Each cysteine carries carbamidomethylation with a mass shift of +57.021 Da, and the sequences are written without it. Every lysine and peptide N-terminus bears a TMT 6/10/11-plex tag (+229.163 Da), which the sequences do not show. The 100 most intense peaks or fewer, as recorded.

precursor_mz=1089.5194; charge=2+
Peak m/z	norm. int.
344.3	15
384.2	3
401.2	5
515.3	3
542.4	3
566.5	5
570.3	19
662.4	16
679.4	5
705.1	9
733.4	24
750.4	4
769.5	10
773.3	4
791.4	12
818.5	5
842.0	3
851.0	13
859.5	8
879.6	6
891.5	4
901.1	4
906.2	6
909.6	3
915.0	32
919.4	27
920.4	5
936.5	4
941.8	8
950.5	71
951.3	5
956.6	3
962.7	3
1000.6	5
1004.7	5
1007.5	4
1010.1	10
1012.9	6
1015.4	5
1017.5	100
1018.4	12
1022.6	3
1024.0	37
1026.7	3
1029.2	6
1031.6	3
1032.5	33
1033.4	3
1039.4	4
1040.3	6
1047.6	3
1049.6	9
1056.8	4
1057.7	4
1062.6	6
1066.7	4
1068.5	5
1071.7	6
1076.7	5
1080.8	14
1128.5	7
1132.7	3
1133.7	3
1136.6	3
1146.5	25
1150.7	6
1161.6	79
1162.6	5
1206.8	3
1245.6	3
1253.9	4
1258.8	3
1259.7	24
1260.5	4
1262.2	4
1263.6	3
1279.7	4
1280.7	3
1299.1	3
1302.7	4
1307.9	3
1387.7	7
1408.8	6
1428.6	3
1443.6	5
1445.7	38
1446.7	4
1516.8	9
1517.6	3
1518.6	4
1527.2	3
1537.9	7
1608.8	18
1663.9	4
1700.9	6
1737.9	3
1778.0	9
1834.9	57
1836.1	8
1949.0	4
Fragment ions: y3 (401.2) | y4 (515.3) | y5 (662.4) | y6 (791.4) | y8 (1017.5) | y9 (1146.5) | y10 (1259.7) | y11 (1445.7) | y12 (1608.8) | y13 (1737.9) | y14 (1834.9) | b1 (344.3) | b3 (570.3) | b4 (733.4) | b5 (919.4) | b6 (1032.5) | b7 (1161.6) | b9 (1387.7) | b10 (1516.8) | b11 (1663.9) | b12 (1778.0) | y3-17 (384.2) | y9-18 (1128.5) | y11-17 (1428.6) | a3 (542.4) | a5 (891.5) | prec-18^2 (1080.8) | y8 isotope (1018.4) | b6 isotope (1033.4) | b7 isotope (1162.6) | y10 isotope (1260.5) | y11 isotope (1446.7) | y14 isotope (1836.1)
Best match: NPEYWLEPEEFNPER (prob. 99%)
Modifications: only the fixed ones
Formula: C97[13C]4H141N22[15N]O31
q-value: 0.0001
Observed mass: 2177.024 Da

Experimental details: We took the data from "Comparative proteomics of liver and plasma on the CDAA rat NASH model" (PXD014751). The sample was taken from Rattus norvegicus. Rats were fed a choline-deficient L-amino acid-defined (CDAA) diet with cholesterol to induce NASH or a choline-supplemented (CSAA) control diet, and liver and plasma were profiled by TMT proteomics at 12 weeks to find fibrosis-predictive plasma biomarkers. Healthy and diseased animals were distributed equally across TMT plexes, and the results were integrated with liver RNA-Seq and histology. Recorded for this sample: strain: Han Wistar (RjHan:WI); time: 12 weeks on diet; diet: CDAA and CSAA animals mixed in one TMT plex. For digestion, trypsin was used. Spectra were acquired by CID fragmentation; the instrument was Orbitrap Fusion Lumos. The fragment scans are low resolution (about ±0.5 m/z).